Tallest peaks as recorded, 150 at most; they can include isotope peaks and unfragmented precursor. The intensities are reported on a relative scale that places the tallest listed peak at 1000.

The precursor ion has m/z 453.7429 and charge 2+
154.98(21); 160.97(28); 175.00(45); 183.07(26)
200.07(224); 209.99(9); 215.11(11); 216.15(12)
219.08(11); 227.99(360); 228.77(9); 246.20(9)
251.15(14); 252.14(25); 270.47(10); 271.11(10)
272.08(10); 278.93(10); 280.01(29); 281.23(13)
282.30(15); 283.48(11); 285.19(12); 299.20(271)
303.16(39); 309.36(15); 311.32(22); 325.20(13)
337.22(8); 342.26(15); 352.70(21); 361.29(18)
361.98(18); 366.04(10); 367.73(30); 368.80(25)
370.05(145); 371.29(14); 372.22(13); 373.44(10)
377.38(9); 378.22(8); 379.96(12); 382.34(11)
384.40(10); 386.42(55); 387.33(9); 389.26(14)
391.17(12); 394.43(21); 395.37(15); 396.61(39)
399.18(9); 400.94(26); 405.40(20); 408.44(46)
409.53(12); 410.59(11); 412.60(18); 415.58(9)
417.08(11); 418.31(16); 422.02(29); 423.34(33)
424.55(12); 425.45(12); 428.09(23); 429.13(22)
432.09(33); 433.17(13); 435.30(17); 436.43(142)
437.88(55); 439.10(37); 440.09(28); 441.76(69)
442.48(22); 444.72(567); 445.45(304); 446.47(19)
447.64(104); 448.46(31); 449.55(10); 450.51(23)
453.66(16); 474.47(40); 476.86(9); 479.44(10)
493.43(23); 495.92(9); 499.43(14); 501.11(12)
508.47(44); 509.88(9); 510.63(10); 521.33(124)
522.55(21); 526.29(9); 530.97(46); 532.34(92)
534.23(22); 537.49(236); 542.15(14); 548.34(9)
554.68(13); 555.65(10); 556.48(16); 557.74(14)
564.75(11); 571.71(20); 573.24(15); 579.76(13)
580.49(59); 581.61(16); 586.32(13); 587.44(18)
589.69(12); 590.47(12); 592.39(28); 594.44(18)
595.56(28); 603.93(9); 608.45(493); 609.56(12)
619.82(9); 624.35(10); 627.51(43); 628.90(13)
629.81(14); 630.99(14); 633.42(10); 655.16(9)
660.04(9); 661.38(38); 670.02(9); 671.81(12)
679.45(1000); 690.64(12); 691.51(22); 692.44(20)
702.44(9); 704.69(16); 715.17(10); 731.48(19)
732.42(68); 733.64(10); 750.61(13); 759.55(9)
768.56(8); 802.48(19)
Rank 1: NLAASFQR, 99%
PTMs: none
Cleavages seen: 5 of 7
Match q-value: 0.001
Protein match: Probable eukaryotic initiation factor 4A (Tb08.29O9.160, Q580H2)
Protein's organism: Trypanosoma brucei
Measured neutral mass: 905.471 Da
Fragment matches: 175.00: y1, 303.16: y2, 537.49: y4, 608.45: y5, 679.45: y6, 227.99: b2, 299.20: b3, 370.05: b4, 732.42: b7, 661.38: y6-H2O, 200.07: a2, 444.72: precursor-H2O^2+, 609.56: y5 isotope

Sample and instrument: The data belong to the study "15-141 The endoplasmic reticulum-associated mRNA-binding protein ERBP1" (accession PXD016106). The sample was taken from Trypanosoma brucei. Experimental condition: material: bloodstream-form cells, affinity-purified protein complexes; extract: tandem affinity purification eluate. The proteins had been digested by trypsin. Mass spectrometer: LTQ Orbitrap. Fragmentation method: CID. Low-resolution MS/MS; allow 0.5 m/z on fragment masses.